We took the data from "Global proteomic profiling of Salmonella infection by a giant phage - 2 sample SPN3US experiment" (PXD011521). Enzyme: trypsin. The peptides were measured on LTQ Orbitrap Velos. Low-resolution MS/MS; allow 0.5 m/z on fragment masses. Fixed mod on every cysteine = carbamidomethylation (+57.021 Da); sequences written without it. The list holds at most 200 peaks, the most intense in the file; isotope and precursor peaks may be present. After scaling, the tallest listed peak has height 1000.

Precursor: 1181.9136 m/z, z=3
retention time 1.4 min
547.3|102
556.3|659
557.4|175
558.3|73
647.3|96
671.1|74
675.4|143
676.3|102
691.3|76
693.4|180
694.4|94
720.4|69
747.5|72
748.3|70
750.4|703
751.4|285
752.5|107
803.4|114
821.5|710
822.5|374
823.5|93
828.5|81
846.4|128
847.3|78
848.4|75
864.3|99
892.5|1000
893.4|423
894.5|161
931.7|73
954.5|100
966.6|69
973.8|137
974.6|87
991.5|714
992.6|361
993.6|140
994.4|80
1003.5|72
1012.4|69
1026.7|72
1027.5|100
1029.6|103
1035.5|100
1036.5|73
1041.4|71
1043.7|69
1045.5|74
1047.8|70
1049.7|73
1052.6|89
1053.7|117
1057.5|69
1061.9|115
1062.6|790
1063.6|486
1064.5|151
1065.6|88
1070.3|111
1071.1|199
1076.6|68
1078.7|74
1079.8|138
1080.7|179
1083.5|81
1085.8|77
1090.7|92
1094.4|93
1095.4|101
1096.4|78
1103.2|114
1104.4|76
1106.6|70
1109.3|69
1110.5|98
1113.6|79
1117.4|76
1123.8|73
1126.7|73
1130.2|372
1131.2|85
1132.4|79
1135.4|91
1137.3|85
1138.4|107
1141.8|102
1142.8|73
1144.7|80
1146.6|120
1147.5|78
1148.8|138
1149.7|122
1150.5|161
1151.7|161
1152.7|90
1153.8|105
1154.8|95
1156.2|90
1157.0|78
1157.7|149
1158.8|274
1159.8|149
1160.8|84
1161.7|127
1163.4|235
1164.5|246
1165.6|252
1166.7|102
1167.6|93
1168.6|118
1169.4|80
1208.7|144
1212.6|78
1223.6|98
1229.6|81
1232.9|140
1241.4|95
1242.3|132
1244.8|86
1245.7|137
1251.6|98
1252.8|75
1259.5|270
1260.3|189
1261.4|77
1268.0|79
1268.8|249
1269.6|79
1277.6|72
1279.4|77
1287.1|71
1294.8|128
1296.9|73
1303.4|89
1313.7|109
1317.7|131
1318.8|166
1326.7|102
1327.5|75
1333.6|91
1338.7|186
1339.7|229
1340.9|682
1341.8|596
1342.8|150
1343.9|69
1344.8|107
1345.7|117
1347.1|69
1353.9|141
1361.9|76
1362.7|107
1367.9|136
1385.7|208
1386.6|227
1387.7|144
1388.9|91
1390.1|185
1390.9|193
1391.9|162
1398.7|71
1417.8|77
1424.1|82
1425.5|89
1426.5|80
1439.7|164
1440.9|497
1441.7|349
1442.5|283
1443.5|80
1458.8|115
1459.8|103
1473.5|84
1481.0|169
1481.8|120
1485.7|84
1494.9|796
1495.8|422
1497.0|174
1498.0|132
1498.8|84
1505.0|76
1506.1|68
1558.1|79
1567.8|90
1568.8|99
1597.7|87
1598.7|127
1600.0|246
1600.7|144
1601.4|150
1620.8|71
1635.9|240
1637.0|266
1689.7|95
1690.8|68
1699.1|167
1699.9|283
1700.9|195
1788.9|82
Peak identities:
556.3,y5
693.4,y6
750.4,y7
821.5,y8
892.5,y9
991.5,y10
1062.6,y11
1338.7,y13
1439.7,y14
1567.8,y16
1208.7,y23++
1340.9,y25++
1440.9,y27++
1027.5,b9
1229.6,b11
1385.7,b12
1597.7,b14
1326.7,b24++
1494.9,b28++
1600.0,b30++
675.4,y6-H2O
803.4,y8-H2O
647.3,b6-NH3
846.4,b8-H2O
1110.5,b10-H2O
557.4,y5 isotope
694.4,y6 isotope
751.4,y7 isotope
822.5,y8 isotope
893.4,y9 isotope
992.6,y10 isotope
1063.6,y11 isotope
1386.6,b12 isotope
1568.8,y16 isotope
Hits:
1. GYDNTLTVYTTRPDTFMGATYLAVAAGHPLAQK	0.99
Modified residues: none
Formula: C159H243N41O49S
Precursor mass error: -8.9 ppm
Backbone bonds with an ion: 18 of 32
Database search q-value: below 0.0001
Stretches of unproven order: G1-L6, T7-V8, P13-D14, T15-M17, G18-A19, Y21-L22, P29-L30, A31-K33